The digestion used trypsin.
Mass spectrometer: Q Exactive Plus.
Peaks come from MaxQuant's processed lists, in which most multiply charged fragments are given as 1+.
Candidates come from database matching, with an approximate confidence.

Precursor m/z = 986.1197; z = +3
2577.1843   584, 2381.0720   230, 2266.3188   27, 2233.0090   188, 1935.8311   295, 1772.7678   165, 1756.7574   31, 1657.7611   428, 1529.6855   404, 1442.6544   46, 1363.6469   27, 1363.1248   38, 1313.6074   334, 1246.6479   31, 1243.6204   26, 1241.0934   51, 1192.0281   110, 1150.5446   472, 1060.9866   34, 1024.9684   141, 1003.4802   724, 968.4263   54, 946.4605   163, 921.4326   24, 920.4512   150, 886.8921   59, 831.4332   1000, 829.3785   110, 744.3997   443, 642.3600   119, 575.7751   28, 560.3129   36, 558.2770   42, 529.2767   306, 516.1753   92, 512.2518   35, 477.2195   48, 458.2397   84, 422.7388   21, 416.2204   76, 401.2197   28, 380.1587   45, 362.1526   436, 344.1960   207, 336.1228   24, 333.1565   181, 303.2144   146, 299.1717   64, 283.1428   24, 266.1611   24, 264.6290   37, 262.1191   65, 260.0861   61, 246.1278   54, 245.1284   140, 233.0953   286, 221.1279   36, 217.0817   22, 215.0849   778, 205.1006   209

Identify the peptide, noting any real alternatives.
- MTFPVFNALYDGASEYFGDSPSQEKR (secure)

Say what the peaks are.
mz,ion
303.2144,y2
560.3129,y4
744.3997,y6
831.4332,y7
416.2204,y7(2+)
946.4605,y8
1003.4802,y9
1150.5446,y10
575.7751,y10(2+)
1313.6074,y11
1442.6544,y12
1529.6855,y13
1657.7611,y15
829.3785,y15(2+)
1772.7678,y16
886.8921,y16(2+)
1935.8311,y17
968.4263,y17(2+)
1024.9684,y18(2+)
2381.0720,y21
2577.1843,y23
233.0953,b2
380.1587,b3
477.2195,b4
215.0849,b2-H2O
362.1526,b3-H2O
558.2770,b5-H2O
205.1006,a2
217.0817,internal SE
245.1284,internal FP
260.0861,internal GDS
262.1191,internal FN
299.1717,internal NAL
333.1565,internal FNA
344.1960,internal FPV
458.2397,internal PVFN
529.2767,internal PVFNA
642.3600,internal PVFNAL